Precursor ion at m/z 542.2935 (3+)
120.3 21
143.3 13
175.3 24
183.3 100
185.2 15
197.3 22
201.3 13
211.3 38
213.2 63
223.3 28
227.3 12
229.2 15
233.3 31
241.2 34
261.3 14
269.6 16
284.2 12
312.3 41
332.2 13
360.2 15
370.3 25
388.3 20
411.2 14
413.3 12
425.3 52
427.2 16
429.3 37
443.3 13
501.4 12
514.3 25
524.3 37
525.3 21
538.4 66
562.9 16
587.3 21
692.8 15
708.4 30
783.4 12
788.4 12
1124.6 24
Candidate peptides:
1. (+26.02)-ITFIDGDEGILLHR - good, 85%
2. something unlisted - speculative, 15%
Bonds covered: 9 of 13 | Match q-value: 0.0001 | Measured neutral mass: 1623.859 Da | Order not shown by the fragments: I1-T2, D5-D7, G9-I10
Labelled peaks: 175.3 is y(1)+, 312.3 is y(2)+, 425.3 is y(3)+, 538.4 is y(4)+, 269.6 is y(4)++, 708.4 is y(6)+, 1124.6 is y(10)+, 562.9 is y(10)++, 413.3 is y(11)+++, 692.8 is y(12)++, 241.2 is b(2)+, 388.3 is b(3)+, 501.4 is b(4)+, 788.4 is b(7)+, 223.3 is b(2)-H2O+, 370.3 is b(3)-H2O+, 213.2 is a(2)+, 360.2 is a(3)+, 120.3 is imm. F

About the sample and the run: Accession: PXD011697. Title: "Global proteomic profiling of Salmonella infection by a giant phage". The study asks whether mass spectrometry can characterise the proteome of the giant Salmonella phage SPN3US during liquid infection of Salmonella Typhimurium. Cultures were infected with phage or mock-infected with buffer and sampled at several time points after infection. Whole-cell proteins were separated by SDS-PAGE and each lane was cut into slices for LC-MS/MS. Experimental condition: organism: Salmonella enterica serovar Typhimurium; material: cells; medium: M9CA medium with glucose. The protease here was trypsin. Note that the instrument was Orbitrap Fusion Lumos. Fragments were measured at unit resolution, so match them within 0.5 m/z.